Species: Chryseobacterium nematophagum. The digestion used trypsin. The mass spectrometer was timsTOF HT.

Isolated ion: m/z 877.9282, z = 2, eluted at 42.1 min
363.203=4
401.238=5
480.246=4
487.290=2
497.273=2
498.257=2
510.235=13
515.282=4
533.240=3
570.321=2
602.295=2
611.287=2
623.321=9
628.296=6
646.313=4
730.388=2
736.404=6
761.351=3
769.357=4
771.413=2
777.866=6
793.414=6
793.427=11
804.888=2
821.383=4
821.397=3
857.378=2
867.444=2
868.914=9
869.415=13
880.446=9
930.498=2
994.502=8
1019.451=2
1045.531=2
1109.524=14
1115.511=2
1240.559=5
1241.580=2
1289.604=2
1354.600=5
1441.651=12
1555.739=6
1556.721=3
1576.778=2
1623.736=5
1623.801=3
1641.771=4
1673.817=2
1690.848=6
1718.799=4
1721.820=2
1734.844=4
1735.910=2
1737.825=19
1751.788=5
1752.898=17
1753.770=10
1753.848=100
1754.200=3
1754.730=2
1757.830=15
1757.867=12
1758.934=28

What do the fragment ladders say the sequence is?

Precursor m/z 877.9282, charge 2+, neutral mass 1753.842 Da.

y series, C-terminal residue first, counted from water plus a proton (19.018):
y ion 363.203: +344.185 = a gap, left open
y ion 510.235: +147.032 = M(+15.99)
y ion 623.321: +113.086 = L/I
y ion 736.404: +113.083 = L/I
y ion 793.427: +57.023 = G
y ion 880.446: +87.019 = S
y ion 994.502: +114.056 = N
y ion 1109.524: +115.022 = D
y ion 1240.559: +131.035 = M
y ion 1354.600: +114.041 = N
y ion 1441.651: +87.051 = S
y ion 1641.771: +200.120 = a gap that may be L/I + S, or T + V (this step gives no order)
Step from the final y ion to the whole peptide (MH+): 113.08 = L/I

b ions: N-terminus first, starting mass one proton (1.007):
b ion 401.238: +400.231 = a gap, left open
b ion 515.282: +114.044 = N
b ion 646.313: +131.031 = M
b ion 761.351: +115.038 = D
b ion 1019.451: +258.100 = possibly E + E

Together the steps give L(200.120 Da)SNMDNSGLLM(ox)(344.185 Da), with each open stretch written as its mass. L is written for L/I.

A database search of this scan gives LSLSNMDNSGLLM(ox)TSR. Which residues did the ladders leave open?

SL weighs 200.116, for the gap of 200.120.
TSR weighs 344.181, for the gap of 344.185.
Total: 1753.834 Da calculated, 1753.842 Da from the precursor.

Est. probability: 99%
Marked peaks: y(3) = 363.203, y(4) = 510.235, y(5) = 623.321, y(6) = 736.404, y(7) = 793.427, y(8) = 880.446, y(9) = 994.502, y(10) = 1109.524, y(11) = 1240.559, y(12) = 1354.600, y(13) = 1441.651, y(14)++ = 777.866, y(15) = 1641.771, y(15)++ = 821.383, b(4) = 401.238, b(5) = 515.282, b(6) = 646.313, b(7) = 761.351, b(10) = 1019.451, y(9)-CH4SO = 930.498, y(10)-CH4SO = 1045.531, y(14)-NH3++ = 769.357, y(15)-H2O = 1623.736, b(5)-H2O = 497.273, b(5)-NH3 = 498.257, b(8)-H2O = 857.378, b(11)-NH3 = 1115.511, a(5) = 487.290, p-H2O++ = 868.914, p-NH3++ = 869.415